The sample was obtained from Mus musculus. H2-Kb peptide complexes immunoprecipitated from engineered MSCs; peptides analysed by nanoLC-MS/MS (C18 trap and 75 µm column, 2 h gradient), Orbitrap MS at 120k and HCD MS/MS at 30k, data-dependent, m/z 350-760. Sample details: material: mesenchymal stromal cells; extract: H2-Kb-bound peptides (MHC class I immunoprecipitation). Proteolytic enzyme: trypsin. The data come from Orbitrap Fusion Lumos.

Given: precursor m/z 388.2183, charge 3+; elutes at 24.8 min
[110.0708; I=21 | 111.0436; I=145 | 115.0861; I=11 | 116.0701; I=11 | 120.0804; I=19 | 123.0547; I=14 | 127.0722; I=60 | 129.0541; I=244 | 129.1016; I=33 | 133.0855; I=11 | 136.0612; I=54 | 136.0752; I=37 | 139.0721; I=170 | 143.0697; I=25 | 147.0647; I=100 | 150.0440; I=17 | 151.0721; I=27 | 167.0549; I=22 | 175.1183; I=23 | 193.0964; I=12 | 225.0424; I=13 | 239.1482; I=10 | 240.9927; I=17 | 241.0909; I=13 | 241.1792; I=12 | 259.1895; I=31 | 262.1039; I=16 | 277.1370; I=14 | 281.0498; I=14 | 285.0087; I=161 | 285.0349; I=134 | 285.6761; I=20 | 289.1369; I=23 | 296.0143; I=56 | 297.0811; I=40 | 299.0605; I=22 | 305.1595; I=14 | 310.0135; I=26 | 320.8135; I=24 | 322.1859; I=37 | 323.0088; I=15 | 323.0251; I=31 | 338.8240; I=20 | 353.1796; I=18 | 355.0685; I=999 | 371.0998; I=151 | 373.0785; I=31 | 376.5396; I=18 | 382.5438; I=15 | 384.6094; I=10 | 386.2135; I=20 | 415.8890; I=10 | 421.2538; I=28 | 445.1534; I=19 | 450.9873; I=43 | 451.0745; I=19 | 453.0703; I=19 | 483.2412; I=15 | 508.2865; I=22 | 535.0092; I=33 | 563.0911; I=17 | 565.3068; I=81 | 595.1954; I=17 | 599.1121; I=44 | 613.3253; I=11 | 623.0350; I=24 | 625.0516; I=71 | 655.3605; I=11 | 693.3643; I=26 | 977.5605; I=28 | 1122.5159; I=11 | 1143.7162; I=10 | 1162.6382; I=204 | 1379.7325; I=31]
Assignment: GQRKGAGSVFR (prob. 0.90)
Mods: none; Formula: C49H83N19O14; Calculated mass: 1161.6367 Da; Error: -3.1 ppm; Explained intensity: 13%; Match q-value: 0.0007; Protein match: Large ribosomal subunit protein uL2 (Rpl8, P62918); Protein positions: 7-17; Order not fixed by the main ion series: G1-Q2, R3-K4, G5-A6
Explained peaks: 1162.6382: prec+, 565.3068: y5+, 322.1859: y2+, 977.5605: y9+, 421.2538: y3+, 693.3643: y7+, 175.1183: y1+, 508.2865: y4+, 120.0804: imm(F), 382.5438: prec-NH3+++, 305.1595: y2-NH3+, 655.3605: b7+